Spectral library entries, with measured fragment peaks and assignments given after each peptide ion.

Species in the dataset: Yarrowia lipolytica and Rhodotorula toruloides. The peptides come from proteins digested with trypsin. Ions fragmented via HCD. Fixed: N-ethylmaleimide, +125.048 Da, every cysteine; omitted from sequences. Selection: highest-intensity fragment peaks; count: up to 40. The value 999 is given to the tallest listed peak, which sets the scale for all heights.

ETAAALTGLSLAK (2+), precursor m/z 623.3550
110.07 103
120.08 71
136.08 93
147.11 103 y1
178.32 135
185.09 114
199.18 116
203.10 128 a2
213.09 185 b2-H2O
218.15 78 y2
227.17 83
231.10 122 b2
238.12 150
250.12 132
266.11 114
284.12 281 b3-H2O
302.14 134 b3
327.17 122
355.16 570 b4-H2O
373.17 104 b4
418.27 175 y4
424.18 406
426.20 403 b5-H2O
444.21 72 b5
588.37 439 y6
605.35 83
614.33 68
640.33 89 b7-H2O
689.42 882 y7
735.87 88
793.43 84
802.51 999 y8
821.43 266
873.54 880 y9
890.51 128
944.58 475 y10
966.55 68
967.57 138
1015.62 376 y11
1018.57 96
Assignment confidence: confident